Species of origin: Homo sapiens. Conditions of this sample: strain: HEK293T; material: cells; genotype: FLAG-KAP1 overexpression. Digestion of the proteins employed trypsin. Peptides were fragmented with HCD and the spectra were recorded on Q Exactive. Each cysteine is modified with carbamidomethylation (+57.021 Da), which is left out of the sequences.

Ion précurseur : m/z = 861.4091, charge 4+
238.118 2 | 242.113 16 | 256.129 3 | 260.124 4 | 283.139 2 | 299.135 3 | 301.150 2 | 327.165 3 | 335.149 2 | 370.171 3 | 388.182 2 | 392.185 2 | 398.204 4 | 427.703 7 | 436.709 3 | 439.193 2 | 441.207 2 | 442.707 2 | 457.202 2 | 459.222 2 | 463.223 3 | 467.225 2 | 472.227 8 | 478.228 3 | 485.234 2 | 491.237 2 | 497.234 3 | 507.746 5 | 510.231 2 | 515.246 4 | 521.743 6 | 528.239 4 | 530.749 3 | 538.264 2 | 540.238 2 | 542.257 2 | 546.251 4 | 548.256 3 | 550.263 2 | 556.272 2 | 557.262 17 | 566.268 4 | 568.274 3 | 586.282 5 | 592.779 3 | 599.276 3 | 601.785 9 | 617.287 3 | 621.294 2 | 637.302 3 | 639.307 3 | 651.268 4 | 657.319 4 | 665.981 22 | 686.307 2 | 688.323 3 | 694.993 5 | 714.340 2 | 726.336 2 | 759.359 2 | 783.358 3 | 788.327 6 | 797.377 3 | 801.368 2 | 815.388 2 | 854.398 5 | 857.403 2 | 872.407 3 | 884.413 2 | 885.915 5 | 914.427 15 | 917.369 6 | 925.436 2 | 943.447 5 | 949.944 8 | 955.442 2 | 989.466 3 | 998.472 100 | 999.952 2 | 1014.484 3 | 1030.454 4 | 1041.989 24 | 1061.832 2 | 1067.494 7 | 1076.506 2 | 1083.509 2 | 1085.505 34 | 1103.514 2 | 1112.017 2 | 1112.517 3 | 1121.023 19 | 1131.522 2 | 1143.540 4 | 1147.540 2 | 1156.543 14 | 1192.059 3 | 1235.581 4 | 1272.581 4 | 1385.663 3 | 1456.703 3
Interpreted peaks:
y19^2	998.472
y21^2	1085.505
y20^2	1041.989
y19^3	665.981
y22^2	1121.023
b3-18	242.113
y17^2	914.427
y23^2	1156.543
y18^2	949.944
y6	788.327
y7	917.369
b7	586.282
y20^3	694.993
y16^2	885.915
y10	1272.581
y9	1143.540
b8	657.319
y25^2	1235.581
y8	1030.454
y5	651.268
b6	515.246
internal-PSAAA	398.204
b3	260.124
y24^2	1192.059
y22-17^2	1112.517
internal-APSA	327.165
b7-18	568.274
y11	1385.663
b8-18	639.307
b10-18	797.377
b6-18	497.234
y12	1456.703
internal-APS	256.129
y19-18^2	989.466
b12-18	955.442
b14	1131.522
b10	815.388
b9-18	726.336
y4	491.237
y15^2	857.403
y21-18^2	1076.506
y2	335.149
y22-18^2	1112.017
internal-PSAAAS	485.234
internal-APS-18	238.118
b11-18	884.413
y34^3	1061.832
internal-SAAA	301.150
y23-18^2	1147.540
internal-PAGG	283.139
Proposed sequence: STAPSAAASASASAAASSPAGGGAEALELLEHCGVCR (secure)
Mods: only the fixed ones
Molecular formula: C139H228N44O54S2
Theoretical neutral mass: 3441.5889 Da
Intensity explained: 69%
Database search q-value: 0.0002
Source protein: Transcription intermediary factor 1-beta (TRIM28, Q13263)
Position in protein: 33-69
Organism: Homo sapiens
Precursor neutral mass: 3441.607 Da
Order taken from the database: S1-A3, P4-A6, S9-A10, S11-A12, G23-E25, G34-V35, C36-R37